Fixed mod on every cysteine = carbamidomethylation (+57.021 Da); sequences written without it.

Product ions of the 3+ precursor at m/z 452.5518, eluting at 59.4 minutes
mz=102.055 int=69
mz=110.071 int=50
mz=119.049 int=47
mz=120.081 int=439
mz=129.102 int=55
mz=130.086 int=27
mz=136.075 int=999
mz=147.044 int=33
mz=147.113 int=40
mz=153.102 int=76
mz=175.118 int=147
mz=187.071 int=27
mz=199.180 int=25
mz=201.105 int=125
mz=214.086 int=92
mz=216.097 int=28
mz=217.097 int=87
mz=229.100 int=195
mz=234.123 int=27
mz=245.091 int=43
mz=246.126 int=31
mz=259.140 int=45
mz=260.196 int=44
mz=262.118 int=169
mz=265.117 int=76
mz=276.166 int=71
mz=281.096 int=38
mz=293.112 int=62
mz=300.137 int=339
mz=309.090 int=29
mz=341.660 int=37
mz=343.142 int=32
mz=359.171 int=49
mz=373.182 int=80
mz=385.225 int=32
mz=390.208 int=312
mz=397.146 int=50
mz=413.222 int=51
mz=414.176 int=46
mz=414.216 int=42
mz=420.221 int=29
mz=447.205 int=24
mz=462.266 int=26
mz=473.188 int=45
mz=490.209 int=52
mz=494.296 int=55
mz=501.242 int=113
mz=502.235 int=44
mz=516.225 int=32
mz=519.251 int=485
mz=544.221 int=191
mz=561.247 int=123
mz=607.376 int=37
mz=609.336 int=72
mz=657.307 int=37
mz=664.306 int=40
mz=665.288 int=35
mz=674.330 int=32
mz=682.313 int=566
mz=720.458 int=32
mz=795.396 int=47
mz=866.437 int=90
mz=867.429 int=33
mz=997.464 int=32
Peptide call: FNPMAIYENTR (confidence 99%)
Modifications: none
Calculated mass: 1354.6340 Da
Intensity explained: 81%
Order not shown by the fragments: F1-N2
Fragment ions:
mz=102.055 int=69 <imm(E)>
mz=110.071 int=50 <unknown>
mz=119.049 int=47 <unknown>
mz=120.081 int=439 <imm(F)>
mz=129.102 int=55 <unknown>
mz=130.086 int=27 <unknown>
mz=136.075 int=999 <imm(Y)>
mz=147.044 int=33 <unknown>
mz=147.113 int=40 <unknown>
mz=153.102 int=76 <unknown>
mz=175.118 int=147 <y1>
mz=187.071 int=27 <unknown>
mz=199.180 int=25 <unknown>
mz=201.105 int=125 <int PM-CO>
mz=214.086 int=92 <unknown>
mz=216.097 int=28 <int NT>
mz=217.097 int=87 <unknown>
mz=229.100 int=195 <int PM>
mz=234.123 int=27 <a2>
mz=245.091 int=43 <b2-NH3>
mz=246.126 int=31 <unknown>
mz=259.140 int=45 <y2-NH3>
mz=260.196 int=44 <unknown>
mz=262.118 int=169 <b2>
mz=265.117 int=76 <int YE-CO>
mz=276.166 int=71 <y2>
mz=281.096 int=38 <unknown>
mz=293.112 int=62 <int YE>
mz=300.137 int=339 <int PMA>
mz=309.090 int=29 <unknown>
mz=341.660 int=37 <y5++>
mz=343.142 int=32 <int NPM>
mz=359.171 int=49 <b3>
mz=373.182 int=80 <y3-NH3>
mz=385.225 int=32 <unknown>
mz=390.208 int=312 <y3>
mz=397.146 int=50 <unknown>
mz=413.222 int=51 <int PMAI>
mz=414.176 int=46 <int NPMA>
mz=414.216 int=42 <unknown>
mz=420.221 int=29 <unknown>
mz=447.205 int=24 <unknown>
mz=462.266 int=26 <unknown>
mz=473.188 int=45 <b4-NH3>
mz=490.209 int=52 <b4>
mz=494.296 int=55 <unknown>
mz=501.242 int=113 <y4-H2O>
mz=502.235 int=44 <unknown>
mz=516.225 int=32 <unknown>
mz=519.251 int=485 <y4>
mz=544.221 int=191 <b5-NH3>
mz=561.247 int=123 <b5>
mz=607.376 int=37 <unknown>
mz=609.336 int=72 <unknown>
mz=657.307 int=37 <b6-NH3>
mz=664.306 int=40 <y5-H2O>
mz=665.288 int=35 <y5-NH3>
mz=674.330 int=32 <b6>
mz=682.313 int=566 <y5>
mz=720.458 int=32 <unknown>
mz=795.396 int=47 <y6>
mz=866.437 int=90 <y7>
mz=867.429 int=33 <unknown>
mz=997.464 int=32 <y8>

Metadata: Biological source: Homo sapiens. For digestion, trypsin was used. MS2 fragmentation method: HCD.